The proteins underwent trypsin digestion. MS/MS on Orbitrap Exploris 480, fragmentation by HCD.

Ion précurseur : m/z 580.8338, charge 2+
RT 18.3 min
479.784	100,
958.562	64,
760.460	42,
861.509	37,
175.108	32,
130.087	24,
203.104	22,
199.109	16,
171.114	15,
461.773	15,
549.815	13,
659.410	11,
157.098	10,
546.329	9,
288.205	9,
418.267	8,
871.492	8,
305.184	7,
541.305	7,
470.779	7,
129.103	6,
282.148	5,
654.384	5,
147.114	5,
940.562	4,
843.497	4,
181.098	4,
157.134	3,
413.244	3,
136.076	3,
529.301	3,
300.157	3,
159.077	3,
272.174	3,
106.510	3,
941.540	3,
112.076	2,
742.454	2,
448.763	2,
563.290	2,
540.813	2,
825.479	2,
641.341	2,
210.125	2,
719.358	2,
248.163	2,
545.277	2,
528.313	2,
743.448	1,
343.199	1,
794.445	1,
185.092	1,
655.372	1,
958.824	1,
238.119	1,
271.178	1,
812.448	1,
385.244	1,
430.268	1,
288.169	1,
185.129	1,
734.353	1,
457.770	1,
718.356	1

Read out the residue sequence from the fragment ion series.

Precursor m/z = 580.8338, charge = 2+, neutral mass = 1159.653 Da.

y-ion ladder, read starting at the C-terminus, from H2O plus a proton (19.018):
y1 147.114: +128.096 = K
y2 248.163: +101.049 = T
y3 305.184: +57.021 = G
y4 418.267: +113.083 = L/I
y5 546.329: +128.062 = Q
y6 659.410: +113.081 = L/I
y7 760.460: +101.050 = T
y8 861.509: +101.049 = T
y9 958.562: +97.053 = P
Final y -> MH+: 202.10 = a mass that would fit T + T

b ions read from the N-terminal end; the starting point is a proton (1.007):
b2 203.104: +202.097 = possibly A + M, or C + V, or T + T (order not shown)
b3 300.157: +97.053 = P

So far the sequence reads <gap 202.097>PTTLQLGTK, with masses in place of the unread parts. Any L could be I.

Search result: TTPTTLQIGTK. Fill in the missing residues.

- TT: calculated 202.095, observed 202.097
Its calculated mass is 1159.645 Da, and the precursor gives 1159.653.

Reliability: 0.99
Labelled peaks:
y1-H2O 129.103
y1-NH3 130.087
y1 147.114
internal-GT 159.077
internal-IG 171.114
a2 175.108
internal-TP-H2O 181.098
b2-H2O 185.092
internal-TP 199.109
b2 203.104
y2 248.163
b3-H2O 282.148
b3 300.157
y3 305.184
internal-TLQ 343.199
internal-PTTL 413.244
y4 418.267
y9-H2O²⁺ 470.779
y9²⁺ 479.784
y5-H2O 528.313
y5-NH3 529.301
internal-PTTLQ 541.305
y5 546.329
internal-PTTLQI 654.384
y6 659.410
y7-H2O 742.454
y7 760.460
y8-H2O 843.497
y8 861.509
y9-NH3 941.540
y9 958.562